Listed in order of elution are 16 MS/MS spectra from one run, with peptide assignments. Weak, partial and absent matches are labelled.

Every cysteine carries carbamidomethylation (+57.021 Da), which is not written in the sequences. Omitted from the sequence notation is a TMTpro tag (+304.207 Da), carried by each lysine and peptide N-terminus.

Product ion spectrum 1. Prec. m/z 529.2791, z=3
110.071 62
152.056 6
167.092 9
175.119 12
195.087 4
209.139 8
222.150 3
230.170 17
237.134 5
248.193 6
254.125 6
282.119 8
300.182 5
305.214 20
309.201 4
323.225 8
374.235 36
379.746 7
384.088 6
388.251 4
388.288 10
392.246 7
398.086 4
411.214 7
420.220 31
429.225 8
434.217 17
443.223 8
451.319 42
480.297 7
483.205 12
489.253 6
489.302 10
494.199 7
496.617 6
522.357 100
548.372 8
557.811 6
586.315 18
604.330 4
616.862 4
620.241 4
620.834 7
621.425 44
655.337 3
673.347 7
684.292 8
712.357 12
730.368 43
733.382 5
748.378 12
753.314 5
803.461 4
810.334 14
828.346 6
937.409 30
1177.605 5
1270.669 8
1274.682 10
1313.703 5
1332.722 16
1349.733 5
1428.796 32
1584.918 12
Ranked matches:
1. S[+79.9663]PDSGHVAK, probability 99%
Molecular formula: C53[13C]14H111N14[15N]4O23P; Protein match: Axin-1 (Axin1, O35625); Taxon: Mus musculus; Observed mass: 1584.815 Da
Peak labels:
Imm-H 110.071
internal-GH-CO 167.092
internal-GH 195.087
internal-HV-CO 209.139
internal-HV 237.134
internal-SGH 282.119
whole tag 305.214
y_4(2+) 379.746
b_6-H3PO4(2+) 434.217
y_1 451.319
b_6(2+) 483.205
internal-PDSGH 494.199
precursor-H3PO4(3+) 496.617
y_2 522.357
y_8(2+) 557.811
b_3-H3PO4 586.315
y_3 621.425
b_4-H3PO4 673.347
b_3 684.292
b_5-H3PO4 730.368
b_4-H2O 753.314
b_5-H2O 810.334
b_5 828.346

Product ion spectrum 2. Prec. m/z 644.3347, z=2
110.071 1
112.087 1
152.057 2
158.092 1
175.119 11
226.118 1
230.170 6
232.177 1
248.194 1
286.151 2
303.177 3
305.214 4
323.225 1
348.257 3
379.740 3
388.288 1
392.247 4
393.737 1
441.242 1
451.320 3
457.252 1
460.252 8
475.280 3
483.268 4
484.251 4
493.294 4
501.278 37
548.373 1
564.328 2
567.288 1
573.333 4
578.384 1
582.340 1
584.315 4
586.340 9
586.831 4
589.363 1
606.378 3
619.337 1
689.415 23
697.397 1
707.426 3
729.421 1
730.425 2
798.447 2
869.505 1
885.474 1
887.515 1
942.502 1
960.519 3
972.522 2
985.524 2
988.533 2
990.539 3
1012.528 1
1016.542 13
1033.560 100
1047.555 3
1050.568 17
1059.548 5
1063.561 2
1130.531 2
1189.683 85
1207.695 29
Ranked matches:
1. STLT[+79.9663]PTQR, probability 99%
Molecular formula: C45[13C]7H92N13[15N]2O20P; Protein match: Nuclear receptor corepressor 1 (Ncor1, Q60974); Taxon: Mus musculus; Observed mass: 1286.655 Da
Peak labels:
Imm-R-NH3 112.087
y_1-NH3 158.092
y_1 175.119
y_2-NH3 286.151
y_2 303.177
whole tag 305.214
b_1 392.247
b_2-H2O 475.280
y_4-H2O 483.268
y_4-NH3 484.251
b_2 493.294
y_4 501.278
a_3 578.384
y_5-H3PO4 584.315
b_3 606.378
b_4-H3PO4 689.415
y_6-H3PO4 697.397
y_7-H3PO4 798.447
b_6-H3PO4 887.515

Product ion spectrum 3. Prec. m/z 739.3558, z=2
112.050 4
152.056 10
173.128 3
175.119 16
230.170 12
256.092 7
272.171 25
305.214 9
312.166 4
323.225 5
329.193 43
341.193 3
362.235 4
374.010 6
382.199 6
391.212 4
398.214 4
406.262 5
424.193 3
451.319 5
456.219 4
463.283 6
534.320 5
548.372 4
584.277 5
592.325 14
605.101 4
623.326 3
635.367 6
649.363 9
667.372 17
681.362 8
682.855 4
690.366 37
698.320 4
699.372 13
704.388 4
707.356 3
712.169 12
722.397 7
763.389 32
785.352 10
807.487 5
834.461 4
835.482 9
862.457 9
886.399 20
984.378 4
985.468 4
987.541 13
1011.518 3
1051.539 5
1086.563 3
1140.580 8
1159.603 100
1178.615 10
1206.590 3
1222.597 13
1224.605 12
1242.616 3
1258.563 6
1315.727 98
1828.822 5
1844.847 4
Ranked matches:
1. TQTSLM[+15.9949]S[+79.9663]PGR, probability 99%
Molecular formula: C51[13C]7H102N15[15N]2O23PS; Protein match: Protein NPAT (Npat, Q8BMA5); Taxon: Mus musculus; Observed mass: 1476.697 Da
Peak labels:
y_1 175.119
whole tag 305.214
y_3-NH3 312.166
y_3 329.193
y_4-H3PO4 398.214
b_1 406.262
b_2 534.320
b_3 635.367
precursor-H3PO4(2+) 690.366
b_4-H2O 704.388
precursor-CH4SO(2+) 707.356
b_4 722.397
a_5 807.487
b_5 835.482
b_7-H3PO4 1051.539

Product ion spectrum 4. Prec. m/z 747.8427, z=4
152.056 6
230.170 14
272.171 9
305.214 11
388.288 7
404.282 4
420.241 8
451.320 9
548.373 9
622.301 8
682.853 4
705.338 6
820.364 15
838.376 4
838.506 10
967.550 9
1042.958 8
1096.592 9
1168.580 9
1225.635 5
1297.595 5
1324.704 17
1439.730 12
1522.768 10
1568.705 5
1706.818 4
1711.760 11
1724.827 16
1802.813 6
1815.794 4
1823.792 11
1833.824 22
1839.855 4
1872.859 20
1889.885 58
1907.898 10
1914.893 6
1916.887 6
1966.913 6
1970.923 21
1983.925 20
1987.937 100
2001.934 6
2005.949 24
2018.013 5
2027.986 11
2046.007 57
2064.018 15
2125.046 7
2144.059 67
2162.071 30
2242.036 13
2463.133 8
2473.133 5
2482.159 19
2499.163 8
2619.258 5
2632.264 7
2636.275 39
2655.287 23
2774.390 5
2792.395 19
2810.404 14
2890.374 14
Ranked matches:
1. VQS[+79.9663]QEETRS[+79.9663]DEEDRASEPK, probability 45%
2. VQS[+79.9663]QEET[+79.9663]RSDEEDRASEPK, probability 25%
3. VQSQEET[+79.9663]RS[+79.9663]DEEDRASEPK, probability 10%
Protein match: Zinc finger CCCH domain-containing protein 18 (Zc3h18, Q0P678); Taxon: Mus musculus; Observed mass: 2987.342 Da
Peak labels, assuming the first:
whole tag 305.214
b_1 404.282
y_1 451.320
y_2 548.373
y_9(2+) 682.853
y_12 1802.813

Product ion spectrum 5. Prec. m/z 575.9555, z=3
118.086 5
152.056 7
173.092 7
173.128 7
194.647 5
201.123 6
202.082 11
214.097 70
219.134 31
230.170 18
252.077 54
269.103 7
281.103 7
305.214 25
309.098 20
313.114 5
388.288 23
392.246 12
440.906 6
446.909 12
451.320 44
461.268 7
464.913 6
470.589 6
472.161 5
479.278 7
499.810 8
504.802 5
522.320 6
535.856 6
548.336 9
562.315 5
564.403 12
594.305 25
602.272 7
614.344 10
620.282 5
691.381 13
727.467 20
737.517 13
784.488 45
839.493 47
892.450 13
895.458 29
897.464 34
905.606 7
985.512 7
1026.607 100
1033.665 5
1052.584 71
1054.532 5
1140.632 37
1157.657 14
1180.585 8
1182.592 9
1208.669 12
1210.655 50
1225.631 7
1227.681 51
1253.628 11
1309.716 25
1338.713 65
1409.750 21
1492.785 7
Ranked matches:
1. SSDKDS[+79.9663]QATV, probability 85%
2. SS[+79.9663]DKDSQATV, probability 10%
Molecular formula: C56[13C]14H119N14[15N]4O29P; Protein match: Solute carrier family 23 member 2 (Slc23a2, Q9EPR4); Taxon: Mus musculus; Observed mass: 1724.845 Da
Peak labels, assuming the first:
y_1 118.086
y_2-H2O 201.123
y_2 219.134
whole tag 305.214
b_1 392.246
b_2-H2O 461.268
b_2 479.278
b_4-H2O(2+) 504.802
b_5-H2O(2+) 562.315
b_3 594.305
y_6-H3PO4 602.272
b_4 1026.607
b_6-H3PO4 1210.655
b_7-H3PO4 1338.713
b_8-H3PO4 1409.750

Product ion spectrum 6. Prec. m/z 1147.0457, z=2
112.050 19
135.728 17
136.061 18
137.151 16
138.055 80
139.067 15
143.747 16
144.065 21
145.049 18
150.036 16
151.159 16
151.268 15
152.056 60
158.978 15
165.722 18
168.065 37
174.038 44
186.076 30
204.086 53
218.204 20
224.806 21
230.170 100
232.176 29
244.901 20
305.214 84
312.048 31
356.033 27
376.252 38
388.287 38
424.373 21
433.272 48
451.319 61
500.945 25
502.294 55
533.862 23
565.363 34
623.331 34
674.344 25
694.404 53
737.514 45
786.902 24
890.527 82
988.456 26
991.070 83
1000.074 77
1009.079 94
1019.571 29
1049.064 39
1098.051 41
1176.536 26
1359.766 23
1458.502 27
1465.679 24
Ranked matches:
1. QS[+79.9663]GDGQESTEPVENK, probability 98%
Molecular formula: C79[13C]14H152N21[15N]4O39P; Protein match: Protein CASC3 (Casc3, Q8K3W3); Taxon: Mus musculus; Observed mass: 2292.077 Da
Peak labels:
whole tag 305.214
b_1 433.272
y_1 451.319
b_2-H3PO4 502.294
y_2 565.363
b_4-H3PO4 674.344
y_3 694.404
y_5 890.527
b_7-H3PO4 988.456
y_6 1019.571
precursor-H3PO4(2+) 1098.051
b_9-H3PO4 1176.536

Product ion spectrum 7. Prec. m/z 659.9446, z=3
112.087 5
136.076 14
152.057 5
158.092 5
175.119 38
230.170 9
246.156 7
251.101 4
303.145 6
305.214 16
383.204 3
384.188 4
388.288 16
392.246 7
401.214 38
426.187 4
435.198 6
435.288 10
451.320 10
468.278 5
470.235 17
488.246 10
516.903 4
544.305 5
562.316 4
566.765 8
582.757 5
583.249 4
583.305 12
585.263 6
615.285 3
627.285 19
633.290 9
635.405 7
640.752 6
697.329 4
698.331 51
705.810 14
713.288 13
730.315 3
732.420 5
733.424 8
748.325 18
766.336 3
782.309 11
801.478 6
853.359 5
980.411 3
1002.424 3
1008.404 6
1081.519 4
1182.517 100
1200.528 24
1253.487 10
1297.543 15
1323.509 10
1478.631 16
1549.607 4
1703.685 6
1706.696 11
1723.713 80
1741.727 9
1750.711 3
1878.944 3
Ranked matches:
1. YDDYRDYDS[+79.9663]PER, probability 99%
Molecular formula: C76[13C]7H118N19[15N]2O33P; Protein match: RNA-binding protein 5 (Rbm5, Q91YE7); Taxon: Mus musculus; Observed mass: 1976.812 Da
Peak labels:
Imm-R-NH3 112.087
Imm-Y 136.076
y_1-NH3 158.092
y_1 175.119
whole tag 305.214
y_3-H2O 383.204
y_3-NH3 384.188
y_3 401.214
internal-DYR 435.198
b_1 468.278
y_4-H3PO4 470.235
b_6(2+) 566.765
b_2 583.305
y_5-H3PO4 585.263
precursor-H3PO4(3+) 627.285
y_9(2+) 640.752
b_3 698.331
b_8(2+) 705.810
y_6-H3PO4 748.325
y_9-H3PO4 1182.517
y_10-H3PO4 1297.543

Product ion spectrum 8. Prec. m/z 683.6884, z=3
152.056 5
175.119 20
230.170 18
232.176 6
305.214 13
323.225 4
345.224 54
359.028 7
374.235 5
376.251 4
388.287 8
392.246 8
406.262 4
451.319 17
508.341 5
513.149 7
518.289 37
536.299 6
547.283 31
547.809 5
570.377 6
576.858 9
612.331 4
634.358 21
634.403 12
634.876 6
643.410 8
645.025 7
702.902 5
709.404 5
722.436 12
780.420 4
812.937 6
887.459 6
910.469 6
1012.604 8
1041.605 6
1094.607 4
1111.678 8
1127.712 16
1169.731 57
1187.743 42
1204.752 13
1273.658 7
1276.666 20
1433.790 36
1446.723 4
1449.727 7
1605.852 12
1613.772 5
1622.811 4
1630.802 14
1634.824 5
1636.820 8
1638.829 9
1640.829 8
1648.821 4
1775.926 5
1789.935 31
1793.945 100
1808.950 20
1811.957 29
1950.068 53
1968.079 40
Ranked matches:
1. SGS[+79.9663]PLEKDSDGLR, probability 99%
Molecular formula: C71[13C]14H144N19[15N]4O32P; Protein match: Eukaryotic translation initiation factor 4E transporter (Eif4enif1, Q9EST3); Taxon: Mus musculus; Observed mass: 2048.043 Da
Peak labels:
y_1 175.119
whole tag 305.214
y_3 345.224
b_1 392.246
b_3-H3PO4 518.289
y_5 547.283
y_7(2+) 547.809
y_8(2+) 612.331
b_8-H3PO4(2+) 702.902
y_12-H3PO4(2+) 780.420
y_7 1094.607
y_10 1433.790

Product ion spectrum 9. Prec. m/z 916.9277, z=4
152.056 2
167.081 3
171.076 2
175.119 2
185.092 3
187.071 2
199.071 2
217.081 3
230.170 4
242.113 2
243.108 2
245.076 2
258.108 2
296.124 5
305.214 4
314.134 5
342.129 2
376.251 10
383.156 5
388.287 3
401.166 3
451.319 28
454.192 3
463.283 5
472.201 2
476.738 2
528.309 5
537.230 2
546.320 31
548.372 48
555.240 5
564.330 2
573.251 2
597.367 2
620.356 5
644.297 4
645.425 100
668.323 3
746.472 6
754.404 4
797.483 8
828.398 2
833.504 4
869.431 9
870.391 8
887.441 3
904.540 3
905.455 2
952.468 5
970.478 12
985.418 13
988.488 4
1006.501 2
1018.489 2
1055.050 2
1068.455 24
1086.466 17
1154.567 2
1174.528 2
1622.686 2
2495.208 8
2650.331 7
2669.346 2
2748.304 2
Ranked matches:
1. AST[+79.9663]PEDTPSESATLSTNQEDEGEASTPPK, probability 90%
Molecular formula: C136[13C]14H241N34[15N]4O65P; Protein match: Zinc finger protein 629 (Znf629, Q6A085); Taxon: Mus musculus; Observed mass: 3663.682 Da
Peak labels:
internal-PS-H2O 167.081
internal-PS 185.092
internal-EG 187.071
internal-DT-H2O 199.071
internal-DT 217.081
internal-NQ 243.108
internal-ED 245.076
internal-QE 258.108
internal-DTP-H2O 296.124
whole tag 305.214
internal-DTP 314.134
internal-PED 342.129
b_1 376.251
internal-DTPS 401.166
y_1 451.319
b_2 463.283
internal-PSESA 472.201
b_3-H3PO4 546.320
y_2 548.372
internal-PSESAT 573.251
b_3 644.297
y_3 645.425
y_4 746.472
y_5 833.504
b_5 870.391
b_6-H3PO4 887.441
y_6 904.540
b_6 985.418
b_7-H3PO4 988.488
b_7-H2O 1068.455
b_7 1086.466

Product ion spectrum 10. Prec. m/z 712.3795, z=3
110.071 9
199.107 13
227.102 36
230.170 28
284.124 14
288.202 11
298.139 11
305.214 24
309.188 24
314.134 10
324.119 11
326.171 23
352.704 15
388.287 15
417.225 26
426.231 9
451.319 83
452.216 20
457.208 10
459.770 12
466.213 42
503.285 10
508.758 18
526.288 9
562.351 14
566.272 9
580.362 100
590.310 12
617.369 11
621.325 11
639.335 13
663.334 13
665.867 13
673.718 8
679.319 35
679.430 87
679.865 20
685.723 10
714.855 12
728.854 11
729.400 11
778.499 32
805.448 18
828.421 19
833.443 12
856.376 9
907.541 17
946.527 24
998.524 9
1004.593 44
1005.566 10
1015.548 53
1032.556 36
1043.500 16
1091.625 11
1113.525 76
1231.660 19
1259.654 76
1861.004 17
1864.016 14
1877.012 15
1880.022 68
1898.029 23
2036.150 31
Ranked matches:
1. RSS[+79.9663]SELSPEVVEK, probability 70%
2. RS[+79.9663]SSELSPEVVEK, probability 20%
3. RSSS[+79.9663]ELSPEVVEK, probability 5%
Protein match: Serine/arginine repetitive matrix protein 2 (Srrm2, Q8BTI8); Taxon: Mus musculus; Observed mass: 2134.117 Da
Peak labels, assuming the first:
internal-PE-CO 199.107
internal-PE 227.102
whole tag 305.214
b_3-H3PO4(2+) 309.188
internal-SPE 314.134
internal-PEV 326.171
b_4-H3PO4(2+) 352.704
b_5-H3PO4(2+) 417.225
y_1 451.319
b_5-H2O(2+) 457.208
b_5(2+) 466.213
y_2-H2O 562.351
b_7(2+) 566.272
y_2 580.362
b_3-H3PO4 617.369
b_9(2+) 679.319
y_3 679.430
b_10-H3PO4(2+) 679.865
b_10(2+) 728.854
b_11-H3PO4(2+) 729.400
y_4 778.499
b_5-H3PO4 833.443
y_5 907.541
b_6-H3PO4 946.527
y_6 1004.593
y_7 1091.625
b_7-H2O 1113.525
b_9-H3PO4 1259.654

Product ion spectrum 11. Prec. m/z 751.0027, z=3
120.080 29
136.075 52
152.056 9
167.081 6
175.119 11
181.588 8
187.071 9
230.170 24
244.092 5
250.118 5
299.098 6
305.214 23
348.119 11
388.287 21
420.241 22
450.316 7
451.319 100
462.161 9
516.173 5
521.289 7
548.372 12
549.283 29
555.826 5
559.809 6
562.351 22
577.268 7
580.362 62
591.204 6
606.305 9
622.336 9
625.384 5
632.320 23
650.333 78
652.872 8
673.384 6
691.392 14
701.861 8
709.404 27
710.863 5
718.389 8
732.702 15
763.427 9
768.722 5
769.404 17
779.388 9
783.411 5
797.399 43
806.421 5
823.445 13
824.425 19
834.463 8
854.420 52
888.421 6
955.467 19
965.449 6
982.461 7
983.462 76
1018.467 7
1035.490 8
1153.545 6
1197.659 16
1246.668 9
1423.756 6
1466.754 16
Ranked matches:
1. DETFGEYS[+79.9663]DNEEK, probability 95%
2. DETFGEY[+79.9663]SDNEEK, probability 5%
Molecular formula: C81[13C]14H142N17[15N]4O39P; Protein match: Neural cell adhesion molecule L1 (L1cam, A2AFG8); Taxon: Mus musculus; Observed mass: 2249.986 Da
Peak labels, assuming the first:
Imm-F 120.080
Imm-Y 136.075
internal-GE 187.071
internal-NE 244.092
whole tag 305.214
b_1 420.241
y_1 451.319
a_2 521.289
b_2 549.283
y_2-H2O 562.351
y_2 580.362
a_3 622.336
b_3-H2O 632.320
b_3 650.333
y_3-H2O 691.392
y_3 709.404
a_4 769.404
b_4-H2O 779.388
b_4 797.399
y_4-NH3 806.421
y_4 823.445
b_5 854.420
a_6 955.467
b_6-H2O 965.449
b_6 983.462

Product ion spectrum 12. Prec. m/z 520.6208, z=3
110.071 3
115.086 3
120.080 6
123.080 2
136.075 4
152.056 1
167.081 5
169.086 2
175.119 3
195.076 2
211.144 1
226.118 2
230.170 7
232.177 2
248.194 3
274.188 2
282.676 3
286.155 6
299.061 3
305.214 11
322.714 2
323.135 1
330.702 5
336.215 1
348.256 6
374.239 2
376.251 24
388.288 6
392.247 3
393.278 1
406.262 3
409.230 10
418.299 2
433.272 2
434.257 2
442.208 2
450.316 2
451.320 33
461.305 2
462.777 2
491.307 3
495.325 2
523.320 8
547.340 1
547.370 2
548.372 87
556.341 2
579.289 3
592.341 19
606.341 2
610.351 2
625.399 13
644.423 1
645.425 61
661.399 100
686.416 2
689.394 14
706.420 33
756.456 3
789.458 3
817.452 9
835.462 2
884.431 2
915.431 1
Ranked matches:
1. AFS[+79.9663]PQPPK, probability 99%
Molecular formula: C57[13C]14H113N12[15N]4O20P; Protein match: Kinesin-like protein KIF13A (Kif13a, Q9EQW7); Taxon: Mus musculus; Observed mass: 1558.841 Da
Peak labels:
Imm-F 120.080
internal-PQ 226.118
whole tag 305.214
a_1 348.256
b_1 376.251
y_1 451.320
a_2 495.325
b_2 523.320
y_2 548.372
b_3-H3PO4 592.341
y_3 645.425
b_4-H3PO4 689.394
y_4-NH3 756.456
b_5-H3PO4 817.452
b_5 915.431

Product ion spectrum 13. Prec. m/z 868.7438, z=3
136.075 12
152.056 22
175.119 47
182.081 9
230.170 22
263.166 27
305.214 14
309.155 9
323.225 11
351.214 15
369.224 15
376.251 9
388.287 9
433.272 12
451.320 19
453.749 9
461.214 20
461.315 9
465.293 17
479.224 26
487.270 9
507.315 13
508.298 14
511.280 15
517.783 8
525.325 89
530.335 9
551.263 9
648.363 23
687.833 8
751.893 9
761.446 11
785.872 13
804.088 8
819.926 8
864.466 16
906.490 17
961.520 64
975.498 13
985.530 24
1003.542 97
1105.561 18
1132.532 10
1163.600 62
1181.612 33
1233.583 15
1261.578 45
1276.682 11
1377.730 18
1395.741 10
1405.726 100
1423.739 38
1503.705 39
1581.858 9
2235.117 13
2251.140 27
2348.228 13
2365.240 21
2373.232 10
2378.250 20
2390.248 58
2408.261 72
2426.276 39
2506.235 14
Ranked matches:
1. RS[+79.9663]FEVEEIEPPNST[+79.9663]PPRR, probability 85%
2. RS[+79.9663]FEVEEIEPPNS[+79.9663]TPPRR, probability 10%
Molecular formula: C100[13C]7H173N29[15N]2O40P2; Protein match: Septin-9 (Septin9, Q80UG5); Taxon: Mus musculus; Observed mass: 2603.210 Da
Peak labels, assuming the first:
y_1 175.119
y_4(2+) 263.166
whole tag 305.214
internal-PPN 309.155
internal-PPR 351.214
y_8-H3PO4(2+) 453.749
b_1 461.315
y_4-H2O 507.315
y_4-NH3 508.298
b_6-H3PO4(2+) 517.783
y_4 525.325
b_2-H3PO4 530.335
y_9(2+) 551.263
b_8(2+) 687.833
b_10-H3PO4(2+) 751.893
y_8-H3PO4 906.490
y_9-H3PO4 1003.542
b_6 1132.532
b_7-H3PO4 1163.600
a_7 1233.583
b_7 1261.578
b_8-H3PO4 1276.682
b_9-H3PO4 1405.726
b_9 1503.705

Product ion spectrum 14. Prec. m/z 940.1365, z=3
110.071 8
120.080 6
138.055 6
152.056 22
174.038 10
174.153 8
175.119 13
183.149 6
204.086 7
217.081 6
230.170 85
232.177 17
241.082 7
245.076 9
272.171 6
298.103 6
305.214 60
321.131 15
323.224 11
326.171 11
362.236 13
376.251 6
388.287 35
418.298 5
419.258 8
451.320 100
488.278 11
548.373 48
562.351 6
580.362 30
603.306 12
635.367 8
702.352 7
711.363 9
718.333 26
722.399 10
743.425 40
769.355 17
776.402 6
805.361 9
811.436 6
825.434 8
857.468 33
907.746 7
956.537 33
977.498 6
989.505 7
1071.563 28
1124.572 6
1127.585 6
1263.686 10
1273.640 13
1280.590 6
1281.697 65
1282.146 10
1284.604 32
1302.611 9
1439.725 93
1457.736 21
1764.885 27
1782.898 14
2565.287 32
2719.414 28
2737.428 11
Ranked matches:
1. GGS[+79.9663]DDSSKDPIDVNYEK, probability 98%
Molecular formula: C99[13C]21H192N23[15N]6O45P; Protein match: Poly [ADP-ribose] polymerase 1 (Parp1, P11103); Taxon: Mus musculus; Observed mass: 2817.388 Da
Peak labels:
whole tag 305.214
internal-DPI 326.171
b_1 362.236
b_2 419.258
y_1 451.320
b_3-H3PO4 488.278
y_2-H2O 562.351
y_2 580.362
b_4-H3PO4 603.306
internal-SKD 635.367
b_5-H3PO4 718.333
internal-DSSK 722.399
y_3 743.425
b_9(2+) 769.355
b_6-H3PO4 805.361
b_11-H3PO4(2+) 825.434
y_4 857.468
y_5 956.537
b_14-H3PO4(2+) 989.505
y_6 1071.563
y_8-H2O 1263.686
y_8 1281.697
b_9-H3PO4 1439.725
b_12-H3PO4 1764.885

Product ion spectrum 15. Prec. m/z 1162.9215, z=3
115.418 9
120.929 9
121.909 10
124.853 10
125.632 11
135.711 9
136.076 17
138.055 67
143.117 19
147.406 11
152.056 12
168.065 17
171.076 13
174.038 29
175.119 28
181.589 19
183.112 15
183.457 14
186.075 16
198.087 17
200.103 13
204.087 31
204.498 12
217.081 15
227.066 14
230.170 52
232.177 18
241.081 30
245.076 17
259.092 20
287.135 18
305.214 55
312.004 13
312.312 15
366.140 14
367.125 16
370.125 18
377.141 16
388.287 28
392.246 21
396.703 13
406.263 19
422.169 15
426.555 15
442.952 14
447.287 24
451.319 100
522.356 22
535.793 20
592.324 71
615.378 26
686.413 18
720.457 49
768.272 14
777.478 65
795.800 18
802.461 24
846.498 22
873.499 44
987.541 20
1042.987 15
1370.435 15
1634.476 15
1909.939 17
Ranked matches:
1. SAEPLANT[+79.9663]VLASETEEEGNAQALGPTAK, probability 85%
Molecular formula: C133[13C]14H243N34[15N]4O56P; Protein match: Treacle protein (Tcof1, O08784); Taxon: Mus musculus; Observed mass: 3485.743 Da
Peak labels:
whole tag 305.214
b_1 392.246
y_1 451.319
y_2 522.356
b_3 592.324
y_4 720.457
y_5 777.478
b_5 802.461
b_6 873.499
b_7 987.541

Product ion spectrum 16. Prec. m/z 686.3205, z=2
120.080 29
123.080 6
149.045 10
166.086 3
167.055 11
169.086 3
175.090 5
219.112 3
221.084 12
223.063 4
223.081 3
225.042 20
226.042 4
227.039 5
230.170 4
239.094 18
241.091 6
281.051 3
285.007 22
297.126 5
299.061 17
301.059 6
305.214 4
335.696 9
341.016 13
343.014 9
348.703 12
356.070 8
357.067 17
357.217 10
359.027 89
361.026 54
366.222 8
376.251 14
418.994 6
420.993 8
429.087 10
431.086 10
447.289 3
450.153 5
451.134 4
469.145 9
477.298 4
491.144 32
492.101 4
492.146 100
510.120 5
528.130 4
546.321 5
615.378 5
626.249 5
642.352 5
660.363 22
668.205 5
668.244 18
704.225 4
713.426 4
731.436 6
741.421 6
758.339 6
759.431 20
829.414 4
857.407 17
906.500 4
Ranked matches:
1. AAS[+79.9663]GSGSTHGR, probability 55%
2. AASGS[+79.9663]GSTHGR, probability 30%
Protein match: Potassium channel subfamily T member 1 (Kcnt1, Q6ZPR4); Taxon: Mus musculus; Observed mass: 1370.626 Da
Peak labels, assuming the first:
whole tag 305.214
b_1 376.251
b_2 447.289
b_5-H3PO4 660.363
b_5 758.339

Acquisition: The sample was sourced from Mus musculus. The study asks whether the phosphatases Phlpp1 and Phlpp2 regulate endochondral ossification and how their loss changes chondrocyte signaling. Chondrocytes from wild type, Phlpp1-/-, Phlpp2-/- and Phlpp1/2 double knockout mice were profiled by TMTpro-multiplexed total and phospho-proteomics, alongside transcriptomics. Sample details: material: chondrocytes; extract: phosphopeptide enriched (Fe-NTA); fraction: 03. The peptides result from digestion with trypsin. What were the spectra measured on? Orbitrap Fusion Lumos.